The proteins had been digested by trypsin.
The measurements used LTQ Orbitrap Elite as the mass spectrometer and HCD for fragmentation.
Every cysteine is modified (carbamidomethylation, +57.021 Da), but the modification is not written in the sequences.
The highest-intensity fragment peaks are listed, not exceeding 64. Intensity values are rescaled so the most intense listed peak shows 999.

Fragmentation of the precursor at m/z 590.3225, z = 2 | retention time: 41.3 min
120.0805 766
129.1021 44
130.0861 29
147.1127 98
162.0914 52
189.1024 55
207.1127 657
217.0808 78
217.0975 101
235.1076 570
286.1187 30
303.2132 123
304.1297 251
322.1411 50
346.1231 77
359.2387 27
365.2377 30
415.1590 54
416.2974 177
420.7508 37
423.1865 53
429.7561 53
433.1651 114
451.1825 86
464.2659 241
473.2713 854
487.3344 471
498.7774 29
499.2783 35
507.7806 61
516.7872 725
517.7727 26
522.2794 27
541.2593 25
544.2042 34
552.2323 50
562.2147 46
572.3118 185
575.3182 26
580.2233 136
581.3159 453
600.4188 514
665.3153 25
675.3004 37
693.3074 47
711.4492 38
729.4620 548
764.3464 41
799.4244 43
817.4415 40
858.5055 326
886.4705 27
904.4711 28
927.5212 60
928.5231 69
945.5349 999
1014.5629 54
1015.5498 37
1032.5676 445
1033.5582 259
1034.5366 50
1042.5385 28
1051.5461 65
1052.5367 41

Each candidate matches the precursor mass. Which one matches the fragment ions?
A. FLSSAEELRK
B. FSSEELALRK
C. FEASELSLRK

Choice B (FSSEELALRK). In terms of matched b and y ions, the counts are 6 for A, 19 for B and 6 for C.

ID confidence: near certain, 99%
Explained peaks:
147.11 → y1
303.21 → y2
416.30 → y3
487.33 → y4
600.42 → y5
729.46 → y6
365.24 → y6^2
858.51 → y7
429.76 → y7^2
945.53 → y8
473.27 → y8^2
1032.57 → y9
516.79 → y9^2
235.11 → b2
322.14 → b3
451.18 → b4
580.22 → b5
693.31 → b6
764.35 → b7
129.10 → y1-H2O
130.09 → y1-NH3
711.45 → y6-H2O
420.75 → y7-H2O^2
927.52 → y8-H2O
464.27 → y8-H2O^2
1014.56 → y9-H2O
1015.55 → y9-NH3
507.78 → y9-H2O^2
217.10 → b2-H2O
304.13 → b3-H2O
562.21 → b5-H2O
675.30 → b6-H2O
207.11 → a2
423.19 → a4
552.23 → a5
665.32 → a6
581.32 → parent-H2O^2
217.08 → internal SE
346.12 → internal SEE
120.08 → imm(F)
928.52 → y8-H2O isotope